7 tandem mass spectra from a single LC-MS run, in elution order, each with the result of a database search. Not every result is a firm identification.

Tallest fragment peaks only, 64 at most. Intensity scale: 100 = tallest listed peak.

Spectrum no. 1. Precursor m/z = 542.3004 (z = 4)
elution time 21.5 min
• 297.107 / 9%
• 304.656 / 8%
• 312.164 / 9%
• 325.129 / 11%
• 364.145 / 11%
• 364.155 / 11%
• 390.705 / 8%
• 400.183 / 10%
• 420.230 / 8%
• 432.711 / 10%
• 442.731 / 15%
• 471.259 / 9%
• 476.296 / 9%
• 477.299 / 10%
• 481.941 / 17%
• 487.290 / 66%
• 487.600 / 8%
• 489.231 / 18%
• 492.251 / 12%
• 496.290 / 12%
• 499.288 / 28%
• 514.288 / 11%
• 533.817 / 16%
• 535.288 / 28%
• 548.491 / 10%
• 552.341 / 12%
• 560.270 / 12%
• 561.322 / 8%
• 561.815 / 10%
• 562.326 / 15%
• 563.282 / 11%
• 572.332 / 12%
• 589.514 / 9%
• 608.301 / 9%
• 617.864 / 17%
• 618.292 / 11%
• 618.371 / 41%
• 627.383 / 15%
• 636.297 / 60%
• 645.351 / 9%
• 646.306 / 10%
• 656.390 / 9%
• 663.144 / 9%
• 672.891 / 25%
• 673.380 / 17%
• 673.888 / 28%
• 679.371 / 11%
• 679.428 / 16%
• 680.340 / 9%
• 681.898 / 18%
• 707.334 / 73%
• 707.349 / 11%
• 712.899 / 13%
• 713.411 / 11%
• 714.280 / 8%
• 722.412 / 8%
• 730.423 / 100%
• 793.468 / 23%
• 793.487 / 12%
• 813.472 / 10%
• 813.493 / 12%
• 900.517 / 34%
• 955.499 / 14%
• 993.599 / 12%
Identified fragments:
y5	679.428
y6 +N	793.468
y8 +SL	993.599
y9++ +Q	561.322
y10++ +L	617.864
y11++ +Q	681.898
y12++ +P	730.423
y12+++	487.290
b5	489.231
b6 +F	636.297
b7 +A	707.334
y11-H2O++	672.891
y11-NH3++	673.380
b6-H2O	618.292
a6	608.301
y11-NH3++ isotope	673.888
Interpretation: SGKTDFAPQLQSLNKKRFT (prob. 99%)

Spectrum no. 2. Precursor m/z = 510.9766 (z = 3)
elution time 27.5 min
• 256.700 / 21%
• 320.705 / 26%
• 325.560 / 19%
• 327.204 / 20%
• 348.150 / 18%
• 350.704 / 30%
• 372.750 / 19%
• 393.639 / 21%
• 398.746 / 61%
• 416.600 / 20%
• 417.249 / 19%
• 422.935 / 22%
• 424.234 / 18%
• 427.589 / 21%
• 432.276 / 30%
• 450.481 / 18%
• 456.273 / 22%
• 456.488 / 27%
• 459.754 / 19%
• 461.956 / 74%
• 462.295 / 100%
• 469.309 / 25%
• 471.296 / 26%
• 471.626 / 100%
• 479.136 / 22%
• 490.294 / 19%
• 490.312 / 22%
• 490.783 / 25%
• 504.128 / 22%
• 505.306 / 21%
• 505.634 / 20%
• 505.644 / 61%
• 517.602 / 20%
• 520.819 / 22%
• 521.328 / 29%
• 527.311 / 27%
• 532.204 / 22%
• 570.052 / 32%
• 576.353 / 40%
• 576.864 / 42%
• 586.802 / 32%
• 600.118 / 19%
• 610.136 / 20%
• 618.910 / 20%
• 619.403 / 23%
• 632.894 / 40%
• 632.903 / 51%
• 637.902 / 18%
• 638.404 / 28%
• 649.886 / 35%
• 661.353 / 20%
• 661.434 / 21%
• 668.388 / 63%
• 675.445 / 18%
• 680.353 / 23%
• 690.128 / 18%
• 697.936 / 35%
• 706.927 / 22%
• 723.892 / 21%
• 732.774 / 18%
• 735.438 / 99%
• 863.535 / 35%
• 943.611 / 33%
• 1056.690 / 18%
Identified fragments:
y6	735.438
y7 +K	863.535
y7++	432.276
b6	668.388
b7++ +K	398.746
b10++ +NLK	576.353
b11++ +L	632.894
y4-H2O	490.294
parent-NH3+++	505.306
Interpretation: HAKAFLKNLKLFT (prob. 90%)

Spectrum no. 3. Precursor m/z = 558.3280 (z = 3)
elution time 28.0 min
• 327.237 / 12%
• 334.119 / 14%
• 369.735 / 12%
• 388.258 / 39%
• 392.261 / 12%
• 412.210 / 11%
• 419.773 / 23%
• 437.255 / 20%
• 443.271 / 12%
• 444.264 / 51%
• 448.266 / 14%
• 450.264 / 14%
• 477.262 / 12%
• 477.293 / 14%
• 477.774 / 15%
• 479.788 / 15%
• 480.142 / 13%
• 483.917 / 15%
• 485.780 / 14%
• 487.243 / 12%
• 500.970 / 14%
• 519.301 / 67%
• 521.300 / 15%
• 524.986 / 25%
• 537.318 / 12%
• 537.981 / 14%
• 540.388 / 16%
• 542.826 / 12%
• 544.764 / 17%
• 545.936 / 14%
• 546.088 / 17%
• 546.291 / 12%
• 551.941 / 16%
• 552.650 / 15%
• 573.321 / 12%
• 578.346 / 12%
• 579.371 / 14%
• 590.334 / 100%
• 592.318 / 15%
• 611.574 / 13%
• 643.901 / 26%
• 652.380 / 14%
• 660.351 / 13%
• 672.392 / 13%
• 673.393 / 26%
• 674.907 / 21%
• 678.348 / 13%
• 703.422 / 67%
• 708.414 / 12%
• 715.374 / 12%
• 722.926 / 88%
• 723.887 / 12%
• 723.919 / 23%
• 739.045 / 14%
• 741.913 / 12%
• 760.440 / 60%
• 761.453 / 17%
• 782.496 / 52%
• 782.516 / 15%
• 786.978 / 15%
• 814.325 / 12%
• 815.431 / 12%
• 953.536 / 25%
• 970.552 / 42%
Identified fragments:
y3 +KLQ	388.258
y4 +M	519.301
y5 +A	590.334
y6 +L	703.422
y7 +G	760.440
b5	540.388
b8 +AGN	782.496
b10 +MG	970.552
b10++	485.780
b9-H2O++	448.266
b10-NH3	953.536
b10-NH3++	477.262
parent-NH3+++	552.650
int LAMK	444.264
Interpretation: GKLKIAGNMGLAMKLQ (prob. 90%)

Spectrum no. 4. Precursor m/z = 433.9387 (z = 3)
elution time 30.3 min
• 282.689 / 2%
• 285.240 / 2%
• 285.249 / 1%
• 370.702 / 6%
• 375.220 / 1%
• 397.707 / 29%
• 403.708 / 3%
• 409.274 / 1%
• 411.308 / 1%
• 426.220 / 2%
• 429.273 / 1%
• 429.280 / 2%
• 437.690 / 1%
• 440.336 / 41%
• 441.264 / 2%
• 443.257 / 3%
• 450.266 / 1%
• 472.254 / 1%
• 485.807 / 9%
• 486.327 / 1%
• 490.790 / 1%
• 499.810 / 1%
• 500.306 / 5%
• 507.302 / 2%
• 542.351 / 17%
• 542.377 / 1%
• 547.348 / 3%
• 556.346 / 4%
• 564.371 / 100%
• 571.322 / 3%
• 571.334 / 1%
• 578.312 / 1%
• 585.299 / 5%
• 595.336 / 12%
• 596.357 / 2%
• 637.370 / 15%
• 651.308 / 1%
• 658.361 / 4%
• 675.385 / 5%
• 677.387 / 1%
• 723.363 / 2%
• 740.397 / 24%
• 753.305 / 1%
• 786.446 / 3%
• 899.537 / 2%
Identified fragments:
b4	472.254
b5 +V	571.322
b6 +S	658.361
b7 +K	786.446
b8++ +V	443.257
b9++ +L	499.810
b10++ +I	556.346
b9-H2O++	490.790
b10-H2O++	547.348
Interpretation: SRVEVSKVLILG (prob. 90%)

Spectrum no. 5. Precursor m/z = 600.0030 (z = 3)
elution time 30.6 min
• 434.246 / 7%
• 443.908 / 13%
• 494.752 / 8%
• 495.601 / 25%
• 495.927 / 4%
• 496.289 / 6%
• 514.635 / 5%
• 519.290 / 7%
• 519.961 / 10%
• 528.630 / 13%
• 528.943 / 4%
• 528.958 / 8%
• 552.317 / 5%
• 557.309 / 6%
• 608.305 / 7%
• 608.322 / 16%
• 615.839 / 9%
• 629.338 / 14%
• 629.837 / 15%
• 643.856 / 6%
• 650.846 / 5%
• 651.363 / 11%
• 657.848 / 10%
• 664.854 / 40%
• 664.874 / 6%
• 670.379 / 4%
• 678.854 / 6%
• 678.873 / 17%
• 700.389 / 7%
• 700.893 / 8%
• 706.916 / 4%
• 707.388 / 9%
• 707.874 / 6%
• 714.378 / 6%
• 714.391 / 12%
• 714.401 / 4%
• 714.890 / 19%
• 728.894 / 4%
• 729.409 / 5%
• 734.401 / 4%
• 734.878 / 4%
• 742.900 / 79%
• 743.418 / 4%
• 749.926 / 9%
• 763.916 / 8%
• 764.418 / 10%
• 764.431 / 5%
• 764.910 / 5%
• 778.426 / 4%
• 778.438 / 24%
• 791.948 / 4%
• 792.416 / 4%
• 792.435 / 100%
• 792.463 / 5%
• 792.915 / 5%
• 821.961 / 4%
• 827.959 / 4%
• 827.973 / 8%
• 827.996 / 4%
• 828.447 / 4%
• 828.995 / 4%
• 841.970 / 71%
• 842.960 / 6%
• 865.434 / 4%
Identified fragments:
y13++	764.910
b8	865.434
b11++ +RVH	629.338
b12++ +V	678.873
b13++ +Q	742.900
b14++ +V	792.435
b15++ +V	841.970
b11++ isotope	629.837
Interpretation: GVLSNAWHRVHVQVVP (prob. 90%)

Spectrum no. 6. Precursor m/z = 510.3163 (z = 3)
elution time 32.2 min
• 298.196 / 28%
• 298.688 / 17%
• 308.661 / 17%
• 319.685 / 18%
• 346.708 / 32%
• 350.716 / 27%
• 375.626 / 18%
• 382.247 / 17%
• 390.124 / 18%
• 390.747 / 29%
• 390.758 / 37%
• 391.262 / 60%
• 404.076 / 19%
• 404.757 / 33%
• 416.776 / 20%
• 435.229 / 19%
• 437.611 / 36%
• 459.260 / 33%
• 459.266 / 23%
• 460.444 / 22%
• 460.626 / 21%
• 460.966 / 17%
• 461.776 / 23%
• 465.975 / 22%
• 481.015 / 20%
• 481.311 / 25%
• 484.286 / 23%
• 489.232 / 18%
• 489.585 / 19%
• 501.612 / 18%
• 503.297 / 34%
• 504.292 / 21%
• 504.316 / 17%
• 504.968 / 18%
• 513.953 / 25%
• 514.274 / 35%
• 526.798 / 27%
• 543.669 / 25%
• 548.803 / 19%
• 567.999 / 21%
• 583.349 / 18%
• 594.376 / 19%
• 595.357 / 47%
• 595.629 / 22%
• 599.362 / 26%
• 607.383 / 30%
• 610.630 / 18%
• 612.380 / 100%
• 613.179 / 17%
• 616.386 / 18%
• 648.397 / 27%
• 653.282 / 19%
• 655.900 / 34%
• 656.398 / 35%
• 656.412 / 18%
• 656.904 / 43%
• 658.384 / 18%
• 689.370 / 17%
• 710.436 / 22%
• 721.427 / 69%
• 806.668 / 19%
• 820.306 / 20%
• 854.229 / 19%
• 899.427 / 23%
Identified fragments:
y5	607.383
y6 +N	721.427
b5	612.380
b7++ +PV	404.757
b8++ +N	461.776
b10++ +FK	599.362
b11++ +L	655.900
b5-H2O	594.376
b5-NH3	595.357
b6-NH3++	346.708
b9-NH3++	526.798
parent-H2O+++	504.316
int LRVD	484.286
int NFKL	503.297
b11++ isotope	656.398
b11++ 2nd isotope	656.904
Interpretation: KLRVDPVNFKLLS (prob. 90%)

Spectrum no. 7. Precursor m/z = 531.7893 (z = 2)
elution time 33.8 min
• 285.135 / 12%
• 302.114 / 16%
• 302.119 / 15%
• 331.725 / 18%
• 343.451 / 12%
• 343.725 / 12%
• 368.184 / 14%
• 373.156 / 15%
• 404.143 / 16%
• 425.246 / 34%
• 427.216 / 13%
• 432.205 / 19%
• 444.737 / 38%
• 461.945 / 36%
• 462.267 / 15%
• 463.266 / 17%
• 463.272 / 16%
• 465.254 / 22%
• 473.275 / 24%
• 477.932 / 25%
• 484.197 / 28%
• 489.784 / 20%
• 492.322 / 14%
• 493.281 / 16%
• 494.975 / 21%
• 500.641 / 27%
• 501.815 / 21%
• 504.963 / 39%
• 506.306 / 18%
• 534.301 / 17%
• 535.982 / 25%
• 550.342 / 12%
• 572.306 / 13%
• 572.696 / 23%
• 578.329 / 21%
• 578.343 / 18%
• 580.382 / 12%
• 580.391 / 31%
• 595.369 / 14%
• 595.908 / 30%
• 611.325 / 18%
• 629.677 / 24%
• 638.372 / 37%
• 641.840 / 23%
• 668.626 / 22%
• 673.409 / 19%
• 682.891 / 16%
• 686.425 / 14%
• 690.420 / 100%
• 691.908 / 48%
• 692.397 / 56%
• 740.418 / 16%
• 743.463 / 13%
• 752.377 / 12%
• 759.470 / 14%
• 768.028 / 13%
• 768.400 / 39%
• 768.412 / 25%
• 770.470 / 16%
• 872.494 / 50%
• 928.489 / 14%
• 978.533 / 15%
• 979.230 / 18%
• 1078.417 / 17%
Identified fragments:
y6	690.420
b2 +[+42.0106]-MQ	302.119
b3 +A	373.156
b7	768.412
y8-NH3	872.494
Interpretation: [+42.0106]-MQAGKPILY (prob. 80%)

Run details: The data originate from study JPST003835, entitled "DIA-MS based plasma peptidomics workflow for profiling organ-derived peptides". Sample: Mus musculus. Experimental condition: material: liver; extract: endogenous peptide extract. Measurement was carried out with no protease digestion. Spectrometer: timsTOF HT.